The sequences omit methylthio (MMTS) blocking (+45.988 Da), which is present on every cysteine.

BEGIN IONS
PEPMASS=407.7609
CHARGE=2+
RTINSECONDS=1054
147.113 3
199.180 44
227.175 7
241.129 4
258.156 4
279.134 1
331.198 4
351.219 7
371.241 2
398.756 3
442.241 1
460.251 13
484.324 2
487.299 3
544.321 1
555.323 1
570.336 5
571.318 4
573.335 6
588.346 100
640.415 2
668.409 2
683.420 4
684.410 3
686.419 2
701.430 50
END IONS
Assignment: IITRPSK
ID confidence: very high
Modified residues: none | Chemical formula: C36H67N11O10 | Theoretical neutral mass: 813.5072 Da | Error: +0.0 ppm | Intensity explained: 90% | Bonds covered: 5 of 6 | Measured neutral mass: 813.507 Da | Order not shown by the fragments: P5-S6
Peak labels: 588.35 = y5, 701.43 = y6, 199.18 = a2, 351.22 = y6^2, 227.18 = b2, 570.34 = y5-H2O, 331.20 = y3, 258.16 = TR internal, 571.32 = y5-NH3, 683.42 = y6-H2O, 147.11 = y1, 398.76 = parent-H2O^2, 487.30 = y4, 684.41 = y6-NH3, 371.24 = ITR internal, 668.41 = b6, 484.32 = b4, 640.42 = a6, 442.24 = TRPS internal

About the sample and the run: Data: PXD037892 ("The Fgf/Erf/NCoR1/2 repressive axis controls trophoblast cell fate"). Organism: Mus musculus. Sample details: strain: TSGFP trophoblast stem cell line; material: trophoblast stem cells; genotype: Tbl1x-3xFlag overexpression; treatment: PD0325901; dose: 3 µM; extract: anti-FLAG co-immunoprecipitation of nuclear extract, on-bead digest; method: Orbitrap Fusion Lumos. Digestion of the proteins employed trypsin. The method of fragmentation was HCD.